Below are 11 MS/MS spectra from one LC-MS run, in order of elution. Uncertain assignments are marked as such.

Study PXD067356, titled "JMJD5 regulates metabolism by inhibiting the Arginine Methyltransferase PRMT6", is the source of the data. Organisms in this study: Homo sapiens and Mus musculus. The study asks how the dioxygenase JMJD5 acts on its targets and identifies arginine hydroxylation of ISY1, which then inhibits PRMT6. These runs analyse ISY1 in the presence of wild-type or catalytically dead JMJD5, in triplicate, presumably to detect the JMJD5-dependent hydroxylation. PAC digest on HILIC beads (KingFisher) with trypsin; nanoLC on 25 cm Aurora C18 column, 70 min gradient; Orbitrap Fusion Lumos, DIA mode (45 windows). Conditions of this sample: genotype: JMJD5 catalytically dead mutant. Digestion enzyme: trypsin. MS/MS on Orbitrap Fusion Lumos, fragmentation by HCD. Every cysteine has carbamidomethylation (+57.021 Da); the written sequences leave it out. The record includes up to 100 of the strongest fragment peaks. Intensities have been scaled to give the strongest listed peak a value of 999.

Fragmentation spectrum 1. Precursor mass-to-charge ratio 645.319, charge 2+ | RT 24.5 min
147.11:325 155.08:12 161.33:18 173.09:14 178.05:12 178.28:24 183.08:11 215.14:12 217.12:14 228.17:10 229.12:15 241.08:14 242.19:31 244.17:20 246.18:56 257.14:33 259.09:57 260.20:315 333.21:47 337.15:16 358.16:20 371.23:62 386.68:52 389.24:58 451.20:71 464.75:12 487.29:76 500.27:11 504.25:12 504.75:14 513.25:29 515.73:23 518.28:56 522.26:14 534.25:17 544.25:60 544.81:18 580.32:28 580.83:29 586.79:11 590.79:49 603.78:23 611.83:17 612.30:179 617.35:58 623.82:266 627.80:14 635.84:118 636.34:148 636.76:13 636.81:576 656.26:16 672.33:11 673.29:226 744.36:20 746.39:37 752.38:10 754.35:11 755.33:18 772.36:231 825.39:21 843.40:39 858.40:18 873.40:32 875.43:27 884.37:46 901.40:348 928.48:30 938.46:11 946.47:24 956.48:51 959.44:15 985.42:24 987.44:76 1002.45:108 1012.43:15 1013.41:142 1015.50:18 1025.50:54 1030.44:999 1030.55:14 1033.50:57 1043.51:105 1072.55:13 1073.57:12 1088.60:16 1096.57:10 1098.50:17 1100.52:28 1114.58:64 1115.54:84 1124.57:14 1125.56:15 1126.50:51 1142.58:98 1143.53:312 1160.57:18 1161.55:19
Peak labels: y1 at 147.11; y2 at 260.20; y3 at 389.24; y4 at 518.28; y5 at 617.35; y6 at 746.39; y7 at 875.43; y8 at 946.47; y9 at 1033.50; b2 at 257.14; b5 at 544.25; b6 at 673.29; b6^2 at 337.15; b7 at 772.36; b7^2 at 386.68; b8 at 901.40; b8^2 at 451.20; b9 at 1030.44; b9^2 at 515.73; b10 at 1143.53; y2-H2O at 242.19; y3-H2O at 371.23; y4-H2O at 500.27; y10-NH3^2 at 586.79; b6-NH3 at 656.26; b7-H2O at 754.35; b7-NH3 at 755.33; b8-NH3 at 884.37; b9-H2O at 1012.43; b9-NH3 at 1013.41; b10-NH3 at 1126.50; a7 at 744.36; a8 at 873.40; a9 at 1002.45; p-NH3^2 at 636.81; int(EV) at 229.12; int(EE-H2O) at 241.08; int(EE) at 259.09; int(EEV) at 358.16
First choice: [Carbamyl]-GRSAEEVEEIK [probable, 85%]

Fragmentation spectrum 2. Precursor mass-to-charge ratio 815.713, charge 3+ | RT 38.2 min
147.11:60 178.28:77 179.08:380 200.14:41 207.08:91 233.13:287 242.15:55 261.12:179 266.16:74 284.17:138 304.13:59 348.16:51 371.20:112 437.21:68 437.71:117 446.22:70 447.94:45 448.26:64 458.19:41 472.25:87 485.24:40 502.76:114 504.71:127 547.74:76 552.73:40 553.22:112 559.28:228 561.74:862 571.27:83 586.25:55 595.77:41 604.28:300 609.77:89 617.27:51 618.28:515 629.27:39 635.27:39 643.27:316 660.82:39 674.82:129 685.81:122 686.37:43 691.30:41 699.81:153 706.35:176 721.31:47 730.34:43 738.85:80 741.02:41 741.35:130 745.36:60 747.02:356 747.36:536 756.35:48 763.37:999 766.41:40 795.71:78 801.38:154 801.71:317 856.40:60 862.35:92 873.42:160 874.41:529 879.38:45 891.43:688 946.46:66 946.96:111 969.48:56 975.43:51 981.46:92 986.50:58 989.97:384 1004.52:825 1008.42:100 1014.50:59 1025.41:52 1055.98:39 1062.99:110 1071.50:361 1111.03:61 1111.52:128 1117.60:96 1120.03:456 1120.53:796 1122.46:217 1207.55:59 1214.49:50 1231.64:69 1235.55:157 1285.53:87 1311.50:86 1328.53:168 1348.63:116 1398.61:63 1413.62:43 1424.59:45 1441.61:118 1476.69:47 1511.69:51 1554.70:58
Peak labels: y1 at 147.11; y2 at 284.17; y3 at 371.20; y4 at 472.25; y5 at 559.28; y6 at 706.35; y7 at 763.37; y8 at 891.43; y8^2 at 446.22; y9 at 1004.52; y9^2 at 502.76; y10 at 1117.60; y11 at 1231.64; y16^2 at 946.46; y17^2 at 989.97; y18^2 at 1071.50; y19^2 at 1120.03; y19^3 at 747.02; b1 at 207.08; b2 at 304.13; b9 at 1214.49; b10 at 1328.53; b11 at 1441.61; b11^2 at 721.31; b12 at 1554.70; y2-H2O at 266.16; y7-H2O at 745.36; y8-H2O at 873.42; y8-NH3 at 874.41; y8-H2O^2 at 437.21; y8-NH3^2 at 437.71; y9-H2O at 986.50; y17-NH3^2 at 981.46; y18-NH3^2 at 1062.99; y19-H2O^2 at 1111.03; y19-NH3^2 at 1111.52; b10-NH3 at 1311.50; b11-NH3 at 1424.59; a1 at 179.08; a11 at 1413.62; int(PY-CO) at 233.13; int(LQ) at 242.15; int(PY) at 261.12; int(PYS) at 348.16; y19^3 13C at 747.36; y16^2 13C at 946.96; y19^2 13C at 1120.53
First choice: [Carbamyl]-YPYSCRSQENILQGFSTSHK [favoured, 75%]

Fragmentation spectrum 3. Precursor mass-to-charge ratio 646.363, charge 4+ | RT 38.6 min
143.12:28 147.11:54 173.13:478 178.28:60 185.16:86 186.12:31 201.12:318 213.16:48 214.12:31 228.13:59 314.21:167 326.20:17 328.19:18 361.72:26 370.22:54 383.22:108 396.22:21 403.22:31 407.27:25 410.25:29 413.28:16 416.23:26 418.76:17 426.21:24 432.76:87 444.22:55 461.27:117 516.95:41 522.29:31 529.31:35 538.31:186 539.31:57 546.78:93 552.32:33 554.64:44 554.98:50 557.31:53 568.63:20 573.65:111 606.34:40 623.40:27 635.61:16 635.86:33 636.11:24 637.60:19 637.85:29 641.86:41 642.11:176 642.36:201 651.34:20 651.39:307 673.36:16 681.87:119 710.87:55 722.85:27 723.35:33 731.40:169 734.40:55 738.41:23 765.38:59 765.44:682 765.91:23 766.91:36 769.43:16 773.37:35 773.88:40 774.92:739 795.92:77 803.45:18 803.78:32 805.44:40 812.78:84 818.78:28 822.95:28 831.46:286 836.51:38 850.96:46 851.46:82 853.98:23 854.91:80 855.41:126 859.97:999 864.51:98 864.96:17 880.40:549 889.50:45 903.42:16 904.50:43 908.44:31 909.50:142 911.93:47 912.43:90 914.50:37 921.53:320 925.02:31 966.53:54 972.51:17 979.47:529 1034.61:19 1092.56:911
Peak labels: y1 at 147.11; y5 at 606.34; y6 at 734.40; y7 at 805.44; y7^2 at 403.22; y13^2 at 681.87; y14^2 at 731.40; y15^2 at 774.92; y15^3 at 516.95; y16^2 at 831.46; y16^3 at 554.64; y17^2 at 859.97; y17^3 at 573.65; y18^2 at 909.50; y19^2 at 966.53; y22^3 at 738.41; b2 at 214.12; b3 at 370.22; b5 at 538.31; b6 at 651.39; b6^2 at 326.20; b7 at 765.44; b7^2 at 383.22; b8 at 864.51; b8^2 at 432.76; b9 at 921.53; b9^2 at 461.27; b10 at 1034.61; b17^2 at 853.98; b18^2 at 889.50; b19^2 at 925.02; b24^3 at 812.78; y13-NH3^2 at 673.36; y15-H2O^2 at 765.91; y16-NH3^2 at 822.95; y17-H2O^2 at 850.96; y17-NH3^2 at 851.46; b9-NH3 at 904.50; b11-H2O^2 at 552.32; a2 at 186.12; a6 at 623.40; a8 at 836.51; p-H2O^4 at 641.86; p-NH3^4 at 642.11; int(LS-CO) at 173.13; int(LS) at 201.12; int(IN) at 228.13; int(PAIN) at 396.22; y16^3 13C at 554.98; p-NH3^4 13C at 642.36
First choice: [Carbamyl]-GIRPAINVGLSVSRVGSAAQTRAMK [favoured, 65%]

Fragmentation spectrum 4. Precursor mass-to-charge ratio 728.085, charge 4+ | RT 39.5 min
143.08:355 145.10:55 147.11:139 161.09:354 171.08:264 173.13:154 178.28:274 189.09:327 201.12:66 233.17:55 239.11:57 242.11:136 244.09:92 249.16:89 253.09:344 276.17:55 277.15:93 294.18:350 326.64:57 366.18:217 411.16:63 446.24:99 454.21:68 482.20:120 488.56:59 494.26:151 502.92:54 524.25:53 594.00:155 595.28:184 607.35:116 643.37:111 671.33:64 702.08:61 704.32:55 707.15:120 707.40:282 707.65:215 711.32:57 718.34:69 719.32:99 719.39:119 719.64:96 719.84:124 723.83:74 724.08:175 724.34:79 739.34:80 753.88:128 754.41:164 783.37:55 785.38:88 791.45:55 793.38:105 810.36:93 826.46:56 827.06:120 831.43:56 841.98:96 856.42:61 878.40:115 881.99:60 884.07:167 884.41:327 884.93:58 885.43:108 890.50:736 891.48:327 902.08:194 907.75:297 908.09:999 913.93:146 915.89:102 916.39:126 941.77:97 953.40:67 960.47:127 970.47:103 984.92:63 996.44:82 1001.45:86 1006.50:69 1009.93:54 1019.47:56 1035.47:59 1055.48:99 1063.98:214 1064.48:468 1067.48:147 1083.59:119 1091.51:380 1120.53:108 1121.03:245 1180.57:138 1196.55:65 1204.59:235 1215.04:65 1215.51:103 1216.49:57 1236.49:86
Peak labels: y1 at 147.11; y2 at 294.18; y4 at 494.26; y5 at 607.35; y7 at 891.48; y7^2 at 446.24; y8 at 1006.50; y12^2 at 753.88; y12^3 at 502.92; y14^2 at 884.93; y17^2 at 1035.47; y18^2 at 1063.98; y19^2 at 1120.53; y23^3 at 884.07; y24^3 at 907.75; b2 at 189.09; b8 at 783.37; b19^2 at 1009.93; y2-H2O at 276.17; y2-NH3 at 277.15; y18-NH3^2 at 1055.48; b2-H2O at 171.08; b3-H2O at 242.11; b7-H2O^2 at 326.64; a2 at 161.09; p-NH3^4 at 723.83; int(AGD) at 244.09; int(GDTH) at 411.16; p-NH3^4 13C at 724.08; p-NH3^4 13C2 at 724.34; y23^3 13C at 884.41; y14^2 13C at 885.43; y18^2 13C at 1064.48; y19^2 13C at 1121.03
First choice: STAGDTHLGGEDFDNRMVN[Deamidated]HFIAEFK [probable, 95%]

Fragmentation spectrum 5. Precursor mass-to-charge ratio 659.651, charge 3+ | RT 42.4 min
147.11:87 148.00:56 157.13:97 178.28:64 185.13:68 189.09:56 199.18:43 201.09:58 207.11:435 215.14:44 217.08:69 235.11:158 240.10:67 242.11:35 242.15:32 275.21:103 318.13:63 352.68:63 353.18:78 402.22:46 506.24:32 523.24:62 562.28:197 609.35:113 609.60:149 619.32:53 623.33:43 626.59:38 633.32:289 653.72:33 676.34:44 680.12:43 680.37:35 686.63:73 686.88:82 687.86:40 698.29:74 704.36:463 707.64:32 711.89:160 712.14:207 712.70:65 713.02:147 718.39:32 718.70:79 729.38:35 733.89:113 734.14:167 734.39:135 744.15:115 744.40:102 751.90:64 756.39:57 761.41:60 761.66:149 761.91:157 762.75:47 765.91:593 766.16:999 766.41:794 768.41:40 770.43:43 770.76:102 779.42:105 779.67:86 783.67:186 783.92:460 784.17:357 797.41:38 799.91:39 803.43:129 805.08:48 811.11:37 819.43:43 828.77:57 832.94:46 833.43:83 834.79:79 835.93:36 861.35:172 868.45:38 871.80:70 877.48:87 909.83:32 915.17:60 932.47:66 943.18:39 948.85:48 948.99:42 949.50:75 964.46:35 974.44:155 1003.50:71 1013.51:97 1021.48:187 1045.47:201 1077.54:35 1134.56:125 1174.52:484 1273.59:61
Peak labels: y1 at 147.11; y2 at 275.21; y5 at 562.28; y6 at 633.32; y7 at 704.36; y7^2 at 352.68; y8 at 803.43; y8^2 at 402.22; y9 at 932.47; y10 at 1003.50; y14^2 at 799.91; b5 at 698.29; b6 at 861.35; b7 at 974.44; b8 at 1045.47; b8^2 at 523.24; b9 at 1174.52; b10 at 1273.59; int(VAA) at 242.15
First choice: [Carbamyl]-GDYYRYLAEVAAGDDKK [favoured, 75%]

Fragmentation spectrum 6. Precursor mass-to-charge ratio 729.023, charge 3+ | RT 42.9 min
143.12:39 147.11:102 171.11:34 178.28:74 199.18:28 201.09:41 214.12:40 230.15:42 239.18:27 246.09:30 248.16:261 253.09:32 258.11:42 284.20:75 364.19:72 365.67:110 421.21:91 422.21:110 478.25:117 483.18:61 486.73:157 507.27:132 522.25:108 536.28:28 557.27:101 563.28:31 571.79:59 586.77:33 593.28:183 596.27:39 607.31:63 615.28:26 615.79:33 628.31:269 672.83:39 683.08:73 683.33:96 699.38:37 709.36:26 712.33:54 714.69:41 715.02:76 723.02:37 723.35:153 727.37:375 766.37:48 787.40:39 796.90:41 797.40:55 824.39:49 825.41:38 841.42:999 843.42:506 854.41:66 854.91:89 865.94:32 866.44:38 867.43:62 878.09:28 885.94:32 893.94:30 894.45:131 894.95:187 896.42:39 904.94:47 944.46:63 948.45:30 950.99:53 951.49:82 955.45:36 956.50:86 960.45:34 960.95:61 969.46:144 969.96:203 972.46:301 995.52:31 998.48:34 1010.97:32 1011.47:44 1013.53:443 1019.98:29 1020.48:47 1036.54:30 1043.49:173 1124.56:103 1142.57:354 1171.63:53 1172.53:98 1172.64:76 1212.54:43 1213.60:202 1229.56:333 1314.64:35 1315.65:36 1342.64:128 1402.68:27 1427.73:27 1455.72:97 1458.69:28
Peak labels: y1 at 147.11; y2 at 248.16; y4 at 478.25; y5 at 593.28; y6^2 at 365.67; y7 at 843.42; y7^2 at 422.21; y8 at 956.50; y9 at 1013.53; y9^2 at 507.27; y10 at 1142.57; y10^2 at 571.79; y11 at 1213.60; y11^2 at 607.31; y12^2 at 672.83; y13 at 1458.69; b4 at 557.27; b5 at 628.31; b6 at 727.37; b6^2 at 364.19; b7 at 841.42; b7^2 at 421.21; b8 at 972.46; b8^2 at 486.73; b9 at 1043.49; b9^2 at 522.25; b10 at 1172.53; b10^2 at 586.77; b11 at 1229.56; b11^2 at 615.28; b12 at 1342.64; b13 at 1455.72; b14^2 at 796.90; b15^2 at 854.41; b16^2 at 904.94; b17^2 at 969.46; b18^2 at 1019.98; y2-H2O at 230.15; y6-H2O at 712.33; y7-H2O at 825.41; y9-H2O at 995.52; y10-H2O at 1124.56; b6-H2O at 709.36; b7-NH3 at 824.39; b11-NH3 at 1212.54; b16-NH3^2 at 896.42; b17-H2O^2 at 960.45; b17-NH3^2 at 960.95; b18-H2O^2 at 1010.97; b18-NH3^2 at 1011.47; a6 at 699.38; a8 at 944.46; a12 at 1314.64; a13 at 1427.73; p-H2O^3 at 723.02; p-NH3^3 at 723.35; int(AV-CO) at 143.12; int(AV) at 171.11; int(EA) at 201.09; int(VN) at 214.12; int(NM) at 246.09; int(HD) at 253.09; int(AEG) at 258.11; int(GII) at 284.20; int(HDTE) at 483.18; b11^2 13C at 615.79; b14^2 13C at 797.40; b15^2 13C at 854.91; b17^2 13C at 969.96; b18^2 13C at 1020.48; a12 13C at 1315.65
First choice: [Carbamyl]-ERVEAVNMAEGIIHDTETK [uncertain, 40%]

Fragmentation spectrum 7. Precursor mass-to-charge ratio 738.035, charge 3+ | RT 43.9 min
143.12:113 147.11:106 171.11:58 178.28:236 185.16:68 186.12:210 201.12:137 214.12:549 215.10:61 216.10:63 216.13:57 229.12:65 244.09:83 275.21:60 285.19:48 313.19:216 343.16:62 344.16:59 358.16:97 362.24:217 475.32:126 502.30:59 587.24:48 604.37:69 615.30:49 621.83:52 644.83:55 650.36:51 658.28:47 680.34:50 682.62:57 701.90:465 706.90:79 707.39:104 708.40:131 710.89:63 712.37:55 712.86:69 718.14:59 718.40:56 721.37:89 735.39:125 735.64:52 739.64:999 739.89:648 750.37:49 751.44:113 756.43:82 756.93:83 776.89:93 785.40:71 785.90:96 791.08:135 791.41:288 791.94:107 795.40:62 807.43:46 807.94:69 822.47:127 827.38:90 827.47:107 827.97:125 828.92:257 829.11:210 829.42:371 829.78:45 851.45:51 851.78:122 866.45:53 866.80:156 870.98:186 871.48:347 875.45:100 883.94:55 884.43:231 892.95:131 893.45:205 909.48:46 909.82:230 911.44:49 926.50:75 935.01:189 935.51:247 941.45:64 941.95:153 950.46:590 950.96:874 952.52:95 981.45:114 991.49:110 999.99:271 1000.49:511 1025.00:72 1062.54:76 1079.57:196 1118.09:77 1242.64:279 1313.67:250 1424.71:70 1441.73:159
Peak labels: y1 at 147.11; y2 at 275.21; y3 at 362.24; y4 at 475.32; y5 at 604.37; y6 at 751.44; y7 at 822.47; y9 at 1079.57; y10 at 1242.64; y10^2 at 621.83; y11 at 1313.67; y12 at 1441.73; y12^2 at 721.37; y13^2 at 785.40; y14^2 at 828.92; y15^2 at 892.95; y16^2 at 950.46; y17^2 at 999.99; b2 at 214.12; b3 at 313.19; y9-NH3 at 1062.54; y12-NH3 at 1424.71; y12-H2O^2 at 712.37; y12-NH3^2 at 712.86; y13-NH3^2 at 776.89; y15-H2O^2 at 883.94; y15-NH3^2 at 884.43; y16-H2O^2 at 941.45; y16-NH3^2 at 941.95; y17-NH3^2 at 991.49; a2 at 186.12; a3 at 285.19; int(VDQ) at 343.16; int(QSQ) at 344.16; y13^2 13C at 785.90; y14^2 13C at 829.42; y15^2 13C at 893.45; y16^2 13C at 950.96; y17^2 13C at 1000.49
First choice: [Carbamyl]-GIVDQSQQAYQEAFEISKK [favoured, 80%]

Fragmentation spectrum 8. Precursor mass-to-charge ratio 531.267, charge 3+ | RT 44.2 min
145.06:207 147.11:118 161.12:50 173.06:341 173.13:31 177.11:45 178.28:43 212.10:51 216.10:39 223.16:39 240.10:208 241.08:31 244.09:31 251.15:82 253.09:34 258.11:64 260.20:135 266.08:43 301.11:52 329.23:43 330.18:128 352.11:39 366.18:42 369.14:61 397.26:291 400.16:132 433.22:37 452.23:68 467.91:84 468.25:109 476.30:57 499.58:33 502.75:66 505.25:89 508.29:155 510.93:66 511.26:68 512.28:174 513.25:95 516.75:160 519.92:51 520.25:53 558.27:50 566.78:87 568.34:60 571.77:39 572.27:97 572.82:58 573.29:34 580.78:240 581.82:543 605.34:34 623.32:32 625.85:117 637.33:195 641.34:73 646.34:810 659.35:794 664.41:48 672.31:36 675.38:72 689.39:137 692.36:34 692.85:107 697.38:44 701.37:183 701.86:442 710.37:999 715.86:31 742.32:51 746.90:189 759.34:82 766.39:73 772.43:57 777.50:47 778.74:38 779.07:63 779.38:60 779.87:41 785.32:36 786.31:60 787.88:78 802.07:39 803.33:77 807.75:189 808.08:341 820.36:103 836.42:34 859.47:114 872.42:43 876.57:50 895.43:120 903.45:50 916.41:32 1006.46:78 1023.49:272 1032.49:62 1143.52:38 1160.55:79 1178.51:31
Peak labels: y1 at 147.11; y2 at 260.20; y3 at 397.26; y4 at 512.28; y5 at 659.35; y5^2 at 330.18; y6 at 772.43; y7 at 859.47; y8^2 at 508.29; y9^2 at 581.82; y10^2 at 646.34; y11^2 at 710.37; b1 at 173.06; b2 at 301.11; b6 at 820.36; y5-H2O at 641.34; y9-H2O^2 at 572.82; y10-H2O^2 at 637.33; y11-H2O^2 at 701.37; y11-NH3^2 at 701.86; b6-NH3 at 803.33; b7-NH3 at 916.41; b9-NH3 at 1178.51; a1 at 145.06; int(HI-CO) at 223.16; int(QE-H2O) at 240.10; int(HI) at 251.15; int(DH) at 253.09; int(QE) at 258.11; int(DHI) at 366.18; int(FDH) at 400.16; int(EFR) at 433.22; int(IFDH) at 513.25; int(EFRS) at 520.25
First choice: [Carbamyl]-EQEFRSIFDHIK [probable, 90%]

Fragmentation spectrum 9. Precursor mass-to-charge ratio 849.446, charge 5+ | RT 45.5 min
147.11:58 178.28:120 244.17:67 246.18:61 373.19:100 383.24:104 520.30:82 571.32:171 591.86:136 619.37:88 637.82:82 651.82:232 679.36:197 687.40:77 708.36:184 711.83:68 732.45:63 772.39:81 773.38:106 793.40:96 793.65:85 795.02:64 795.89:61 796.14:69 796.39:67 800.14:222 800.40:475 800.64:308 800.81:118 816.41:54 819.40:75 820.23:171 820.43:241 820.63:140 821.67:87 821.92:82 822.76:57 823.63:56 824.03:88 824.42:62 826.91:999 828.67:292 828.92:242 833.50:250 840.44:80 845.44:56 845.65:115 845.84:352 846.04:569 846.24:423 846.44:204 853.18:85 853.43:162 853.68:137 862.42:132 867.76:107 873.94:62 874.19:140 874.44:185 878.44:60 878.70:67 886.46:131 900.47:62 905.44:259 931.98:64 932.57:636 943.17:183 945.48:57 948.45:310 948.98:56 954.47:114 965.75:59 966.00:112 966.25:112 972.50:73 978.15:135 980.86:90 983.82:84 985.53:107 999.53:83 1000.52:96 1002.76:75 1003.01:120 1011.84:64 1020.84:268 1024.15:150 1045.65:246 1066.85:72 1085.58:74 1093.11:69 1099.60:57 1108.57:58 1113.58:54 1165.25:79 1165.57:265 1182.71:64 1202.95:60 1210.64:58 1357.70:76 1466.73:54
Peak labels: y1 at 147.11; y2 at 246.18; y3 at 383.24; y4 at 520.30; y5 at 619.37; y6 at 732.45; y7 at 833.50; y8 at 932.57; y9 at 1045.65; y10 at 1182.71; y10^2 at 591.86; y25^3 at 943.17; y26^3 at 980.86; b9 at 1165.57; b10^2 at 651.82; b11^2 at 708.36; b12^2 at 772.39; b22^3 at 867.76; b23^3 at 905.44; b24^3 at 954.47; b25^2 at 1466.73; b25^3 at 978.15; b26^3 at 1020.84; p-H2O^5 at 845.65; p-NH3^5 at 845.84; p-NH3^5 13C at 846.04; p-NH3^5 13C2 at 846.24; p-NH3^5 13C3 at 846.44
First choice: EQEFRSIFQHIQSAQSQRSPSELFAQHIVTIVHHVK isolated at M+1 [secure, 98%]

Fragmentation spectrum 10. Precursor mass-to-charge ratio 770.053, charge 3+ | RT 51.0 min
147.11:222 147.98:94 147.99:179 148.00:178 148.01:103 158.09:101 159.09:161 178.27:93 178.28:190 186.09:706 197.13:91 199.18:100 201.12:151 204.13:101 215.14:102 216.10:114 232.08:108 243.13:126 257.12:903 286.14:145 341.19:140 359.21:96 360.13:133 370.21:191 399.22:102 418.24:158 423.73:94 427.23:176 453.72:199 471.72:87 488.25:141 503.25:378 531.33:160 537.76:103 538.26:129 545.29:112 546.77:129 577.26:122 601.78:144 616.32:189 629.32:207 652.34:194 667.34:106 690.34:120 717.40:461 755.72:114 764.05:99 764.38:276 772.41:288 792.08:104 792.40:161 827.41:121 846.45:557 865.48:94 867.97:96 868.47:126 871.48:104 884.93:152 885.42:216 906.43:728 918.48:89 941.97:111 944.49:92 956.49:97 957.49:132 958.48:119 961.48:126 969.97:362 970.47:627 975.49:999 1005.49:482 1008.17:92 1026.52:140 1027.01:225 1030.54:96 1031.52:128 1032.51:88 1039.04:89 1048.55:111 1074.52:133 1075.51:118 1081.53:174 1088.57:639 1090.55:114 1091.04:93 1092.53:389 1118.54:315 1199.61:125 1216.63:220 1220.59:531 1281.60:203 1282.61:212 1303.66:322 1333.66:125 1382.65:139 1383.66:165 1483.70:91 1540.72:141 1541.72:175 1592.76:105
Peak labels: y1 at 147.11; y3 at 418.24; y4 at 531.33; y5 at 717.40; y5^2 at 359.21; y6 at 846.45; y6^2 at 423.73; y7 at 975.49; y7^2 at 488.25; y8 at 1088.57; y9 at 1216.63; y10 at 1303.66; y10^2 at 652.34; y14^2 at 918.48; y16^2 at 1039.04; b2 at 232.08; b3 at 360.13; b5 at 629.32; b7 at 906.43; b7^2 at 453.72; b8 at 1005.49; b8^2 at 503.25; b9 at 1092.53; b9^2 at 546.77; b10 at 1220.59; b11 at 1333.66; b11^2 at 667.34; b17^2 at 1081.53; y7-H2O at 957.49; y9-NH3 at 1199.61; y16-NH3^2 at 1030.54; b9-H2O at 1074.52; b9-NH3 at 1075.51; b9-H2O^2 at 537.76; p-H2O^3 at 764.05; p-NH3^3 at 764.38; int(LE-CO) at 215.14; int(SQ) at 216.10; int(LE) at 243.13; imm W at 159.09; b9-H2O^2 13C at 538.26
First choice: [Carbamyl]-GMQIRYNVSQLEEWLRDK [favoured, 75%]

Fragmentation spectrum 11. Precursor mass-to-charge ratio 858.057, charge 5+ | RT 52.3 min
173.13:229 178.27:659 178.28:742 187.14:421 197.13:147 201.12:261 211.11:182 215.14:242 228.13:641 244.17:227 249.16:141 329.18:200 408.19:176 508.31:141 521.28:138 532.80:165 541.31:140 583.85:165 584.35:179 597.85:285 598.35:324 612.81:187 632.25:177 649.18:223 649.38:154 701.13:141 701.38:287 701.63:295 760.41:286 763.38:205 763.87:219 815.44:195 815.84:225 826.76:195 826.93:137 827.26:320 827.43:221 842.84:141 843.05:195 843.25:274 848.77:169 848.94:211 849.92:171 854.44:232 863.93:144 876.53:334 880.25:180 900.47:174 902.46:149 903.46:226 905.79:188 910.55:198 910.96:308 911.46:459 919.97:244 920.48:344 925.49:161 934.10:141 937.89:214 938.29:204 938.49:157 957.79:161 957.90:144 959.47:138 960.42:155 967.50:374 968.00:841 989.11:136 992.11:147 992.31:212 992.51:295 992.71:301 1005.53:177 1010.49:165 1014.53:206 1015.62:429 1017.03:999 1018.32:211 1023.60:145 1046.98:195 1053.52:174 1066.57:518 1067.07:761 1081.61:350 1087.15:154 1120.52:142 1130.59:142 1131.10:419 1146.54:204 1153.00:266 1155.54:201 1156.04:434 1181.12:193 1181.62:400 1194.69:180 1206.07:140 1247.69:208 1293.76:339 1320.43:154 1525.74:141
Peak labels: y2 at 244.17; y8 at 876.53; y9 at 1023.60; y11 at 1247.69; y16^2 at 910.96; y17^2 at 967.50; y18^2 at 1017.03; y19^2 at 1066.57; y20^2 at 1130.59; y21^2 at 1181.12; b2 at 228.13; b3 at 329.18; b9 at 910.55; b11 at 1081.61; b11^2 at 541.31; b12 at 1194.69; b12^2 at 597.85; b13 at 1293.76; b2-NH3 at 211.11; b11-NH3^2 at 532.80; p-NH3^5 at 854.44; b12^2 13C at 598.35; y16^2 13C at 911.46; y17^2 13C at 968.00; y19^2 13C at 1067.07; y20^2 13C at 1131.10; y21^2 13C at 1181.62
First choice: VQTAALRAVGNIVTGTDEQTQVVLNCDALSHFPALLTHPK isolated at M+1 [probable, 90%]